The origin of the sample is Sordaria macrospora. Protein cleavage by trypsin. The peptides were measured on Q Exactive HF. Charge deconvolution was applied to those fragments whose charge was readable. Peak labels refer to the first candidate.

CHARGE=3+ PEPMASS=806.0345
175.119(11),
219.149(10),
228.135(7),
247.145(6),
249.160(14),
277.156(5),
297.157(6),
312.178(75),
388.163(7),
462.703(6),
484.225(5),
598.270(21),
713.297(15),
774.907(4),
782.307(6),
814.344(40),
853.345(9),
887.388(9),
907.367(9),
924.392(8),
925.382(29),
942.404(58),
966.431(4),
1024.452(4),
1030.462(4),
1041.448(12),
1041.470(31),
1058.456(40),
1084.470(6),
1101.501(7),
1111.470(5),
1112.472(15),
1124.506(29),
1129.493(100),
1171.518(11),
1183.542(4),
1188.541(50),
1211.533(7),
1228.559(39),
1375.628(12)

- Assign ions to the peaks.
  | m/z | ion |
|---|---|
| 1129.49 | b11 |
| 312.18 | y2 |
| 942.40 | y8 |
| 1188.54 | y10 |
| 1058.46 | b10 |
| 814.34 | y7 |
| 1228.56 | b12 |
| 1041.47 | y9 |
| 925.38 | y8-NH3 |
| 598.27 | y5 |
| 1112.47 | b11-NH3 |
| 713.30 | y6 |
| 249.16 | a2 |
| 1375.63 | b13 |
| 175.12 | y1 |
| 1171.52 | y10-NH3 |
| 219.15 | int. VF-CO |
| 887.39 | b8 |
| 924.39 | y8-H2O |
| 1211.53 | b12-NH3 |
| 228.14 | int. VQ |
| 1101.50 | a11 |
| 247.15 | int. VF |
| 462.70 | y8-H2O++ |
| 277.16 | b2 |
| 484.23 | y4 |
| 1030.46 | a10 |
| 1024.45 | y9-NH3 |

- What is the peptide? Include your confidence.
  YITGHDAEGNAVFVQTDNGDHR (confidence 99%)

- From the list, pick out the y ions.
  y1, y2, y4, y5, y6, y7, y8, y9 and y10.

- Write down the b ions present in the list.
  b2, b8, b10, b11, b12 and b13.

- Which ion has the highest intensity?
  Peak m/z 1129.493 -> b11: the first 11 residues (YITGHDAEGNA), charge 1+.